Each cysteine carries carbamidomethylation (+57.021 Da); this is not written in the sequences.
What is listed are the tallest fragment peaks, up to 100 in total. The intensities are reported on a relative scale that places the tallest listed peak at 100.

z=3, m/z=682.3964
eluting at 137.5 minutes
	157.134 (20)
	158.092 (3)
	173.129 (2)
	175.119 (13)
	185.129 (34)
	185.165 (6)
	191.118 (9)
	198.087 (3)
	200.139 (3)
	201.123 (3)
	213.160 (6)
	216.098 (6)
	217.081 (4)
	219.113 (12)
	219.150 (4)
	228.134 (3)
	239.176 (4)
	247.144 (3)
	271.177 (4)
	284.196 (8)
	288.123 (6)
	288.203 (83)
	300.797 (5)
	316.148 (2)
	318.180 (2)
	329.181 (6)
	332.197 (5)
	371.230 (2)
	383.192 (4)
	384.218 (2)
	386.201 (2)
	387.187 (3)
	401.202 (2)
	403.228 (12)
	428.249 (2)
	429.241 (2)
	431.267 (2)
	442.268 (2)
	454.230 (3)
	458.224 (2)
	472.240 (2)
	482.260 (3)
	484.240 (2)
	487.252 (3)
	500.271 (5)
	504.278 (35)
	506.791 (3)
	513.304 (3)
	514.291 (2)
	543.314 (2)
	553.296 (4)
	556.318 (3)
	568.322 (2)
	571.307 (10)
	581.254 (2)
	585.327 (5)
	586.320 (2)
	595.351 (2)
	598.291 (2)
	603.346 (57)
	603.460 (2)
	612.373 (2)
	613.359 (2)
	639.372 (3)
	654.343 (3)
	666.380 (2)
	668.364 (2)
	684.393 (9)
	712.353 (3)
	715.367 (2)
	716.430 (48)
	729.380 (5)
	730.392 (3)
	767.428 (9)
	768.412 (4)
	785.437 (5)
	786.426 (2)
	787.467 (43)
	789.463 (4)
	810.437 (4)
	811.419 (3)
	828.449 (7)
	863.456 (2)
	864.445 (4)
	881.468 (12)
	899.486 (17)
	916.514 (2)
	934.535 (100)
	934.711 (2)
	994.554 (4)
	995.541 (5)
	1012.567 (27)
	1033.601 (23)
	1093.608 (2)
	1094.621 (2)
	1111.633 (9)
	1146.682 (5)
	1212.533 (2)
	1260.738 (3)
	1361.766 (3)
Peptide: LAVSEALTNLVFALVTDLR
Confidence: almost certain
Lower-ranked matches: n/a
Modifications: none | Molecular formula: C93H157N23O28 | Theoretical neutral mass: 2044.1568 Da | Error: +5.1 ppm | Bonds covered: 17 of 18 | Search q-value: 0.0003 | Source protein: Phosphoribosylformylglycinamidine synthase (Pfas, D4AB17) | Location: 741-759 | Species: Rattus norvegicus | Neutral mass: 2044.167 Da | Residues whose order the peaks leave open: L1-A2
What each peak is: y1 +R 175.119, y2 +L 288.203, y3 +D 403.228, y4 +T 504.278, y5 +V 603.346, y6 +L 716.430, y7 +A 787.467, y8 +F 934.535, y9 +V 1033.601, y10 +L 1146.682, y11 +N 1260.738, y12 +T 1361.766, b2 +LA 185.129, b3 +V 284.196, b4 +S 371.230, b5 +E 500.271, b6 +A 571.307, b7 +L 684.393, b8 +T 785.437, b9 +N 899.486, b10 +L 1012.567, b11 +V 1111.633, y1-NH3 158.092, y2-NH3 271.177, y3-NH3 386.201, y4-NH3 487.252, y5-H2O 585.327, y5-NH3 586.320, y8-H2O 916.514, b5-H2O 482.260, b6-H2O 553.296, b7-H2O 666.380, b8-H2O 767.428, b9-H2O 881.468, b10-H2O 994.554, b10-NH3 995.541, b11-NH3 1094.621, a2 157.134, a6 543.314, internal VT-CO 173.129, internal LV-CO 185.165, internal FA-CO 191.118, internal TN-H2O 198.087, internal NL-CO 200.139, internal VT 201.123, internal LV 213.160, internal TN 216.098, internal SE 217.081, internal FA 219.113, internal VF-CO 219.150, internal NL 228.134, internal VF 247.144, internal VSE 316.148, internal VFA 318.180, internal LTN 329.181, internal FAL 332.197, internal AVSE 387.187, internal SEAL 401.202, internal TNLV 428.249, internal LVFA 431.267, internal LTNL 442.268

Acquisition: The specimen is from Rattus norvegicus. Recorded for this sample: strain: Sprague-Dawley; material: liver; treatment: none (standard diet alone); dose: 0 mg/kg body weight; medium: standard diet; time: 12 weeks. enzyme=trypsin. Mass spectrometer Q Exactive, fragmentation HCD.